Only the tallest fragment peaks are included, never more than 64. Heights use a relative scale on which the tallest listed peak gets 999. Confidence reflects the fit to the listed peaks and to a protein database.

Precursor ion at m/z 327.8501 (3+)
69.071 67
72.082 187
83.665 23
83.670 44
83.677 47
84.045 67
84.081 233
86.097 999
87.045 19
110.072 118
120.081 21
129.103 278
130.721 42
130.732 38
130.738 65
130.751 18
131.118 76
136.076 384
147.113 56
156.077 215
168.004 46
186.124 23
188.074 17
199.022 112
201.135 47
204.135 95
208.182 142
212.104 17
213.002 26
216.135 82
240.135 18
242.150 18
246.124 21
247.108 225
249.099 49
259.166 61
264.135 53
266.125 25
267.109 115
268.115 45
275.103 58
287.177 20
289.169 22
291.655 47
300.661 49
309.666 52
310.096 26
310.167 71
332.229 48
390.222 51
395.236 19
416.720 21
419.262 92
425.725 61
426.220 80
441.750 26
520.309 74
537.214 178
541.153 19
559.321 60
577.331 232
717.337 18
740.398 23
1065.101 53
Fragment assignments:
* 84.05 = imm. Q-NH3
* 84.08 = imm. K-NH3
* 86.10 = imm. L/I
* 129.10 = y1-H2O
* 136.08 = imm. Y
* 147.11 = y1
* 186.12 = y2-H2O
* 204.14 = y2
* 242.15 = b2
* 289.17 = y6²⁺
* 332.23 = y3
* 419.26 = y4
* 425.73 = y8-H2O²⁺
* 426.22 = y8-NH3²⁺
* 520.31 = y5
* 559.32 = y6-H2O
* 577.33 = y6
* 740.40 = y7
Candidates, best first: {"IQYGTSKGK": "99%"}
Modifications: none | Intensity explained: 50% | Cleavages seen: 7 of 8 | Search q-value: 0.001 | From protein: SWI/SNF-related matrix-associated actin-dependent regulator of chromatin subfamily A member 1 (SMARCA1, P28370) | Position in protein: 940-948 | Protein's organism: Homo sapiens

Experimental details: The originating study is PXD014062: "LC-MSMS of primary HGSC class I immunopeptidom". Sample species: Homo sapiens. Conditions of this sample: material: ovarian tumor tissue; clinical group: high-grade serous ovarian carcinoma; extract: MHC class I immunoprecipitated peptides (W6/32). These are peptides measured without any protease digest. Recorded on Q Exactive HF.